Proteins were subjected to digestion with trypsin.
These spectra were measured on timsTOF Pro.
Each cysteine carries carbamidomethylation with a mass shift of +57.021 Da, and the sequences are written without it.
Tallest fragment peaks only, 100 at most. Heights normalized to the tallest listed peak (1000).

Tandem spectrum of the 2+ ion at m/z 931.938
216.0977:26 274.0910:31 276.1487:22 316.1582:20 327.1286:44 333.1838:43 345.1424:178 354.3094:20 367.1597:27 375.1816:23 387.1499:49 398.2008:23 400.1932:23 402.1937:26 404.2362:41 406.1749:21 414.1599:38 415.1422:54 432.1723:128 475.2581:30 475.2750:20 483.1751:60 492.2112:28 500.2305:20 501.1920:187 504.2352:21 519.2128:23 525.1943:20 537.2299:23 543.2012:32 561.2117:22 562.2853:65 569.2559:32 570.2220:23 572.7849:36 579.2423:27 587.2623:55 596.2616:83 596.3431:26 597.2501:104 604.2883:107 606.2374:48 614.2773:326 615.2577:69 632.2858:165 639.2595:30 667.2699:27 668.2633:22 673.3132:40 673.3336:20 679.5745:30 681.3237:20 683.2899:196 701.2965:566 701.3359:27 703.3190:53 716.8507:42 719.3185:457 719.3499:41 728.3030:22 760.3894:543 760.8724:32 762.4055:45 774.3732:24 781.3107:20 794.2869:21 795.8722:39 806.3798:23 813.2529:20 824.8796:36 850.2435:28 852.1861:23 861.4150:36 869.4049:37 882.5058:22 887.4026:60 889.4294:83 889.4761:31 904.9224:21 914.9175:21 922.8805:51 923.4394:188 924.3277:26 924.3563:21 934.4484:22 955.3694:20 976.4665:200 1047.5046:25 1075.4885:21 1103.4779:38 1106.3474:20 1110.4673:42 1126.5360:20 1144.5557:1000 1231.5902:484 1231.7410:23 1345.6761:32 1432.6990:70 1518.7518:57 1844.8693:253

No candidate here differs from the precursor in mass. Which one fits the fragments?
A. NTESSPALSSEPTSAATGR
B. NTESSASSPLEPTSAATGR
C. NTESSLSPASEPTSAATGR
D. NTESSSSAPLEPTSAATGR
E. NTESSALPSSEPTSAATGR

C fits best. Count of matched b and y ions: 13 for A, 11 for B, 19 for C, 12 for D and 14 for E.

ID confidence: 0.99
Fragment matches: 1144.5557 (y12), 701.2965 (b7-H2O), 760.3894 (y8), 1231.5902 (y13), 719.3185 (b7), 614.2773 (b6-H2O), 976.4665 (y10), 923.4394 (precursor-NH3++), 501.1920 (b5-H2O), 345.1424 (b3), 632.2858 (b6), 432.1723 (b4), 604.2883 (a6), 889.4294 (y9), 615.2577 (b6-NH3), 562.2853 (y6), 887.4026 (b9), 1518.7518 (y16), 415.1422 (b4-NH3), 327.1286 (b3-H2O), 333.1838 (y3), 414.1599 (b4-H2O), 1103.4779 (b11), 869.4049 (b9-H2O), 572.7849 (y12++), 475.2581 (y5), 216.0977 (b2), 1047.5046 (y11), 519.2128 (b5), 1075.4885 (a11), 316.1582 (y3-NH3), 1126.5360 (y12-H2O)